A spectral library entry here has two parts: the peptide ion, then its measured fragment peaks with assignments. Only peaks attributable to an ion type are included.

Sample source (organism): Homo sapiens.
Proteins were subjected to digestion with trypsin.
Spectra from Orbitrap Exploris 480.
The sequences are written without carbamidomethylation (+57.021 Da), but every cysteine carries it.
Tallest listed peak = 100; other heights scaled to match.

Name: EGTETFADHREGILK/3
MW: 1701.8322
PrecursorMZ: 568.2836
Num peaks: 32
120.081 36 F immonium
129.102 66 y(1)-H2O
130.086 44 y(1)-NH3
147.113 66 y(1)
159.077 11 a(2)
169.060 33 b(2)-H2O
187.071 14 b(2)
203.103 12 int(TE-CO)
213.087 15 int(TE-H2O)
221.128 23 int(TF-CO)
231.098 18 int(TE)
249.125 13 int(TF)
260.197 22 y(2)
270.109 30 b(3)-H2O
426.757 100 y(7)^2+
430.304 7 y(4)
484.268 8 y(8)^2+
510.785 11 y(9)-H2O^2+
519.788 51 y(9)^2+
593.323 91 y(10)^2+
634.845 17 y(11)-H2O^2+
643.847 94 y(11)^2+
657.281 7 b(12)-NH3^2+
699.357 35 y(12)-H2O^2+
708.363 27 y(12)^2+
758.895 10 y(13)^2+
778.396 7 y(14)-H2O^2+
787.399 8 y(14)^2+
787.902 13 y(14)^2+ 13C
852.511 22 y(7)
967.524 12 y(8)
1038.568 12 y(9)
Probability correct: 99%